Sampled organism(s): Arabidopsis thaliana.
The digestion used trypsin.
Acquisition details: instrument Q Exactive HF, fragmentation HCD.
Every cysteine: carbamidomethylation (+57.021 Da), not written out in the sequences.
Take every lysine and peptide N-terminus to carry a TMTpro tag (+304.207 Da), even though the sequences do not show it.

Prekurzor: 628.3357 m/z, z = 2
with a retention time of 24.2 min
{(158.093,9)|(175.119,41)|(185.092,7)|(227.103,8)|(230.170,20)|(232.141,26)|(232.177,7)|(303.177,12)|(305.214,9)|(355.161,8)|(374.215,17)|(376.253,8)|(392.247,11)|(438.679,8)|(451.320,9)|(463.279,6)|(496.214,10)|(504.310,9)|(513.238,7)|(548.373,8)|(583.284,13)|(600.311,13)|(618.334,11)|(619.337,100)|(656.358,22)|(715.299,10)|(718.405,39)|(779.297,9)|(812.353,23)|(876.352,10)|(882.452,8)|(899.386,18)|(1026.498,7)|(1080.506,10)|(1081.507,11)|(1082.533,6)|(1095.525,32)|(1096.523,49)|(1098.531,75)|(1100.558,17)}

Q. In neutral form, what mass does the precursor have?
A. Take the m/z, subtract 1.00728, multiply what remains by 2, and you get 1254.657 Da.

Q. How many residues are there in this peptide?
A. 8 residues in total.

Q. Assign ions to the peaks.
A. 175.12 y1, 374.22 y3, 600.31 y5, 392.25 b1, 656.36 b3, 882.45 b5, 158.09 y1-NH3, 583.28 y5-NH3, 355.16 PEQ internal, 305.21 tag ion

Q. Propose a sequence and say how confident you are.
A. {"SYTPEQAR": "95%"}

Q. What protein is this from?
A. Serine/arginine-rich SC35-like splicing factor SCL30A (SCL30A, Q9LHP2), residues 227 to 234; number of other genes with the same peptide: 1.